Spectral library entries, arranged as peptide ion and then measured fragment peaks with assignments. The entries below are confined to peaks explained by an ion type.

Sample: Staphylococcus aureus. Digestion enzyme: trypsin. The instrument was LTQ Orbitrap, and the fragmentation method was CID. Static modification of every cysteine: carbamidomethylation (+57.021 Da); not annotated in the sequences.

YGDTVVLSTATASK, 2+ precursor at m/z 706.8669
336.119 [17] (b3)
406.229 [10] (y4)
437.167 [9] (b4)
477.268 [9] (y5)
508.239 [7] (a5)
518.225 [25] (b5-H2O)
536.235 [40] (b5)
578.314 [14] (y6)
617.294 [5] (b6-H2O)
635.304 [22] (b6)
665.347 [57] (y7)
730.379 [12] (b7-H2O)
748.388 [21] (b7)
778.431 [48] (y8)
877.499 [100] (y9)
976.566 [10] (y10)
Estimated confidence: 99%

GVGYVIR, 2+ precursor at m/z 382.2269
129.102 [11] (a2)
157.097 [15] (b2)
214.118 [4] (b3)
373.222 [20] (precursor-H2O(2+))
376.224 [15] (internal YVI)
387.271 [10] (y3)
476.248 [4] (b5)
550.336 [4] (y4)
607.357 [100] (y5)
Estimated confidence: 90%

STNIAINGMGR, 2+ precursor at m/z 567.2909
232.140 [8] (y2)
303.130 [10] (b3)
363.181 [4] (y3)
388.219 [17] (a4)
416.214 [33] (b4)
420.203 [18] (y4)
469.241 [5] (b5-H2O)
470.226 [5] (b5-NH3)
473.251 [14] (y9(2+))
487.252 [23] (b5)
534.246 [42] (y5)
558.285 [29] (precursor-H2O(2+))
558.781 [33] (precursor-NH3(2+))
582.325 [5] (b6-H2O)
583.310 [3] (b6-NH3)
600.336 [21] (b6)
647.330 [44] (y6)
697.351 [4] (b7-NH3)
714.379 [8] (b7)
718.367 [100] (y7)
831.452 [10] (y8)
885.418 [4] (b9-NH3)
902.441 [7] (b9)
945.494 [9] (y9)
Estimated confidence: 99%